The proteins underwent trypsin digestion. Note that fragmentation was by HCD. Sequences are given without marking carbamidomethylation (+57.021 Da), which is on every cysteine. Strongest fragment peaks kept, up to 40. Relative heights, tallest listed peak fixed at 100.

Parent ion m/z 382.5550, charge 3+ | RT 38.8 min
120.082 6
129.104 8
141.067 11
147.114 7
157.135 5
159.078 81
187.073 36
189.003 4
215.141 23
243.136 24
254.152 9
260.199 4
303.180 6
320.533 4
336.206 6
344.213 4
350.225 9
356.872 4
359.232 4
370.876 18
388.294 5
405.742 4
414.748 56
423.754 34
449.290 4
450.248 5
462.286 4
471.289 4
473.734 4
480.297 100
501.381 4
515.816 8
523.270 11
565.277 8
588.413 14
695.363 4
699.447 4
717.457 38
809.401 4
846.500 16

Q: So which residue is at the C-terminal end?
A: It is lysine (K).

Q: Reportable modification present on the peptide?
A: None.

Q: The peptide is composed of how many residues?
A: Peptide length = 10 residues.

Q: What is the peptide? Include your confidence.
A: DALEESLKLK
Certainty: 0.99

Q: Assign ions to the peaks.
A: y1-H2O at 129.10, y1 at 147.11, a2 at 159.08, b2 at 187.07, internal LE-CO at 215.14, internal LE at 243.14, y2 at 260.20, y8(3+) at 320.53, y9(3+) at 344.21, y6-H2O(2+) at 350.23, y6(2+) at 359.23, y3 at 388.29, y7-H2O(2+) at 414.75, y7(2+) at 423.75, y8-H2O(2+) at 471.29, y8(2+) at 480.30, y4 at 501.38, y9(2+) at 515.82, y5 at 588.41, y6-H2O at 699.45, y6 at 717.46, y7 at 846.50